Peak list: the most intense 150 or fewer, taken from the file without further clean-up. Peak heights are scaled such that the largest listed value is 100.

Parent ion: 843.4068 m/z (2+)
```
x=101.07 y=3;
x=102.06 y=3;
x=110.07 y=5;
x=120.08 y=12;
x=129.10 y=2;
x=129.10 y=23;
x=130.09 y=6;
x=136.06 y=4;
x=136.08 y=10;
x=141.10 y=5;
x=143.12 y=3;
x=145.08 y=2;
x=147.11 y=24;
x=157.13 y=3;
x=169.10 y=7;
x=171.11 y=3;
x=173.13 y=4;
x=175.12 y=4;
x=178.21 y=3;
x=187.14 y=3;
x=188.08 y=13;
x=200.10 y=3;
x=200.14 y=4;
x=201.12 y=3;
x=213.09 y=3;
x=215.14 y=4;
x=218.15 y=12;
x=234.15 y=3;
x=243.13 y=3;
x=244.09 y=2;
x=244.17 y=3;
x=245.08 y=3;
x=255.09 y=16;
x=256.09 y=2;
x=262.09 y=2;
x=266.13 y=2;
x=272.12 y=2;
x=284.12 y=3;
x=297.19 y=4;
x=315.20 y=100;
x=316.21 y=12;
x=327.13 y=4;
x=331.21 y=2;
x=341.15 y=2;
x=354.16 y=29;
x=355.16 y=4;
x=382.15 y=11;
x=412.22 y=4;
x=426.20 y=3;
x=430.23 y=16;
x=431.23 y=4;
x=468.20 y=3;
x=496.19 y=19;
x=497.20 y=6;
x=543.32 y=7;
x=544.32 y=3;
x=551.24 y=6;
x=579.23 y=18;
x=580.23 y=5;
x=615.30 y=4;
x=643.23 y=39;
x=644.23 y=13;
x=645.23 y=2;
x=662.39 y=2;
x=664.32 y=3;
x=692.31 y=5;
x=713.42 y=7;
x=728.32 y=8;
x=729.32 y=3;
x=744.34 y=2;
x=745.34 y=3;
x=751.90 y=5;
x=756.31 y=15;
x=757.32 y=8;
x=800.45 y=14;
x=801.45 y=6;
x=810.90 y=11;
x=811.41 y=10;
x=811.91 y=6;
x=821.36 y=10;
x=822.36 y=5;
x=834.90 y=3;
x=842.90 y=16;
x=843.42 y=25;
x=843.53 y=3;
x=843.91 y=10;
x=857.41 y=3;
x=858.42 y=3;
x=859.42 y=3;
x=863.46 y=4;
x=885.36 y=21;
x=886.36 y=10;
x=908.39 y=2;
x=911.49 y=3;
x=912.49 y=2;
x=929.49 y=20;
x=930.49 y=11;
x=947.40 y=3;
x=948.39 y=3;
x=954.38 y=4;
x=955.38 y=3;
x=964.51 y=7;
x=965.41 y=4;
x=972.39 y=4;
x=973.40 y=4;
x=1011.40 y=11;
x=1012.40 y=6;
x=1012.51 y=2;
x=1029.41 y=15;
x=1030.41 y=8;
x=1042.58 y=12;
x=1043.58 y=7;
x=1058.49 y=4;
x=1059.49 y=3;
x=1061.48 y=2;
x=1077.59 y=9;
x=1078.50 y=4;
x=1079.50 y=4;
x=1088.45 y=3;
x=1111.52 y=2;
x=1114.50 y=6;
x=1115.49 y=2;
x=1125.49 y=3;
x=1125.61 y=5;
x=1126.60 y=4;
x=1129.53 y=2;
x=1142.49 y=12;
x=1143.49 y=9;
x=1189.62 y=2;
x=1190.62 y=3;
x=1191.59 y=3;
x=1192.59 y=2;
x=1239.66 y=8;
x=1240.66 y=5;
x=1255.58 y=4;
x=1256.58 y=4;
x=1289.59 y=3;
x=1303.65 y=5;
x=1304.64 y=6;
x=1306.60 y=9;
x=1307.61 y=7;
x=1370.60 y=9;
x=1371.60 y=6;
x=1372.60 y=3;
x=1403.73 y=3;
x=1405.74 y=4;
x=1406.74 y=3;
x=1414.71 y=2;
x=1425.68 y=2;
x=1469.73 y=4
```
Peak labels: -
Assignment: not identified
Precursor neutral mass: 1684.799 Da

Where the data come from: The specimen is from Borreliella burgdorferi. Conditions of this sample: run type: fraction series; strain: B31-5A4; extract: total proteome, high pH reversed-phase fractionation; fraction: fraction 2.